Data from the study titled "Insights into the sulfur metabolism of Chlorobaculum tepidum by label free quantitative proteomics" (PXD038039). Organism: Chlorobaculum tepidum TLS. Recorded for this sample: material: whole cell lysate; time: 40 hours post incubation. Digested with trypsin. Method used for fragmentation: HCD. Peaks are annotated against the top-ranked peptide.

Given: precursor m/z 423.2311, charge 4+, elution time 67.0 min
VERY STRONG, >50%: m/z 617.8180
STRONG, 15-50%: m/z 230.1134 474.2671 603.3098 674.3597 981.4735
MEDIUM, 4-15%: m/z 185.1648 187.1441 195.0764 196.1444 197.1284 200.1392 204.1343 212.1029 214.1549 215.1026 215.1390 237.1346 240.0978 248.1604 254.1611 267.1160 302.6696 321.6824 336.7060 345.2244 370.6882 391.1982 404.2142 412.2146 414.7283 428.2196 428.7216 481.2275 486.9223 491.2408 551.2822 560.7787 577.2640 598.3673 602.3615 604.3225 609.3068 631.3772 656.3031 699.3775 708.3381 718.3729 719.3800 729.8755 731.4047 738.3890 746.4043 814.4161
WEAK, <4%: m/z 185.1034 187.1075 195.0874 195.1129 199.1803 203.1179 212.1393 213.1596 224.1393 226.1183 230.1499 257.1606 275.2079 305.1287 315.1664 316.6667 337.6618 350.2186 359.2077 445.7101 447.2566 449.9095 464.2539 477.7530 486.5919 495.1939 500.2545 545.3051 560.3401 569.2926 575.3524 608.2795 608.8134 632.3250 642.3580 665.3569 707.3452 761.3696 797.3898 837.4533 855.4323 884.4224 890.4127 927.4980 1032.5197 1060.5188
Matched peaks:
345.22: y3
474.27: y4
603.31: y5
370.69: y6^2
797.39: y7
884.42: y8
981.47: y9
491.24: y9^2
569.29: y10^2
617.82: y11^2
412.21: y11^3
674.36: y12^2
449.91: y12^3
738.39: y13^2
215.14: b2
257.16: y2-17
560.78: y10-17^2
609.31: y11-17^2
665.36: y12-18^2
729.88: y13-17^2
197.13: b2-18
187.14: a2
195.09: int. GH
212.10: int. TQ-18
230.11: int. TQ
254.16: int. PR
632.33: int. PRPSGH
Proposed peptides:
  LTQIPRPSGHEEAVR	high
PTMs: none
Calculated monoisotopic mass: 1688.8958 Da
Precursor error: -0.3 ppm
Matched intensity: 50%
Backbone bonds with an ion: 11 of 14
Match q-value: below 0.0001
Protein: Cytosol non-specific dipeptidase (pepD, Q8KDJ2)
Position in protein: 20-34
Neutral mass: 1688.895 Da
Residues whose order the peaks leave open: L1-T2, A13-R15